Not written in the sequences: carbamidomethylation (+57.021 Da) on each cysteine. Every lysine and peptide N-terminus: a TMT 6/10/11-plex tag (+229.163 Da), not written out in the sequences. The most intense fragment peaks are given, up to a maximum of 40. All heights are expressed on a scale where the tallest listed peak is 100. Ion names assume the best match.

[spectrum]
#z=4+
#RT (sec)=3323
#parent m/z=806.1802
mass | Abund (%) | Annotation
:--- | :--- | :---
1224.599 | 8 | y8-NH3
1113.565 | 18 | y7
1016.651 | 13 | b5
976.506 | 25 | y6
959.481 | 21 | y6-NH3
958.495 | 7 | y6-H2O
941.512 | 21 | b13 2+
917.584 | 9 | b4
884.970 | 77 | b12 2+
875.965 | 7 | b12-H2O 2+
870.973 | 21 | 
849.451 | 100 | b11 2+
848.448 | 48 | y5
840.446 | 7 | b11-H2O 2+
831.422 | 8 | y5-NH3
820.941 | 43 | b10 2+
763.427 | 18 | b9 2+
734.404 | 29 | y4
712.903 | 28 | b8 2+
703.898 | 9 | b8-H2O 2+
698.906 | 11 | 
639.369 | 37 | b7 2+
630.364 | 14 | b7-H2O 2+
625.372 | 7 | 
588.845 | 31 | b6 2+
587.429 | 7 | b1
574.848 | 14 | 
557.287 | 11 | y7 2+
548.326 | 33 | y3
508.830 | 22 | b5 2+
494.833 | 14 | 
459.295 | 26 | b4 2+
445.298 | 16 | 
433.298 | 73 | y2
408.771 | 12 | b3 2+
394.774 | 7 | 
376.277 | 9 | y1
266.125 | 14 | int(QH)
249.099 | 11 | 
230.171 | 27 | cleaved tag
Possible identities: {"KTQTVCTFTDGALVQHQNWDGK": 0.99}
Mods: only the fixed ones; Chemical formula: C133[13C]12H228N35[15N]3O42S; Theoretical neutral mass: 3220.6908 Da; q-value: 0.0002; Residues the ladder does not order: T2-Q3, V14-Q15

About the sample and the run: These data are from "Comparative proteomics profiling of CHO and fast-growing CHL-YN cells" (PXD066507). Source organism: Cricetulus griseus. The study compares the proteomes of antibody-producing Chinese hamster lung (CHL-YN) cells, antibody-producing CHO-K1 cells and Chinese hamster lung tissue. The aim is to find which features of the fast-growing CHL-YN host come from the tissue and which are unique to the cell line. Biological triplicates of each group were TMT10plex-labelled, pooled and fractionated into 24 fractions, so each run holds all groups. Conditions of this sample: tmt channels: CHO-K1-IgG cells, CHL-YN-IgG cells, lung tissue (triplicates); fraction: 12. Proteins were cut into peptides with trypsin. How were the spectra acquired? On Orbitrap Fusion Lumos, using HCD.